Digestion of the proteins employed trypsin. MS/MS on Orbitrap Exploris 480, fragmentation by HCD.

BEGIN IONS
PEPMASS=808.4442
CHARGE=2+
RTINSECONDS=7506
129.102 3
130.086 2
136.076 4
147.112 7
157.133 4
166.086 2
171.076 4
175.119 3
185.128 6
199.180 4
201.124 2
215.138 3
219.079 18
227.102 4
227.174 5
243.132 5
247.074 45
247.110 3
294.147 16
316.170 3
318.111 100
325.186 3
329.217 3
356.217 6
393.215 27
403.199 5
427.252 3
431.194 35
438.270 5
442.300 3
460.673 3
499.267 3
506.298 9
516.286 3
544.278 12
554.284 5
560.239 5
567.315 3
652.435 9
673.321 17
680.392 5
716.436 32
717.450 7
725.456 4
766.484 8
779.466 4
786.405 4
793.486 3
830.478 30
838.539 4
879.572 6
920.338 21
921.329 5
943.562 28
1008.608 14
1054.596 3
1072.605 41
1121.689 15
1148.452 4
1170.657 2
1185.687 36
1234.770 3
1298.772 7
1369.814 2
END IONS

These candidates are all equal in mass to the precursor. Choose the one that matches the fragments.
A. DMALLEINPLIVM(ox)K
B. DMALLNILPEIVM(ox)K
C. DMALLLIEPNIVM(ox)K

Choice A (DMALLEINPLIVM(ox)K).

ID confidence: 0.99
Annotation: 129.102 = y1-H2O, 130.086 = y1-NH3, 147.112 = y1, 199.180 = int LL-CO, 215.138 = int LE-CO, 219.079 = a2, 227.174 = int LL, 243.132 = int LE, 247.074 = b2, 247.110 = int VM(ox), 294.147 = y2, 316.170 = int MAL, 318.111 = b3, 325.186 = int INP, 329.217 = y3-CH4SO, 356.217 = int LLE, 393.215 = y3, 403.199 = a4, 427.252 = int ALLE, 431.194 = b4, 438.270 = int INPL, 442.300 = y4-CH4SO, 506.298 = y4, 516.286 = a5, 544.278 = b5, 652.435 = y6-CH4SO, 673.321 = b6, 716.436 = y6, 766.484 = y7-CH4SO, 786.405 = b7, 830.478 = y7, 943.562 = y8, 1008.608 = y9-CH4SO, 1054.596 = y9-H2O, 1072.605 = y9, 1121.689 = y10-CH4SO, 1185.687 = y10, 1234.770 = y11-CH4SO, 1298.772 = y11, 1369.814 = y12
Apparently also in the isolation window: LASQVLLIPEIVDIPEEDC(cam)DR [z=3] - 175.119 = y1, 185.128 = b2, 725.456 = b7, 838.539 = b8, 920.338 = y7, 1148.452 = y9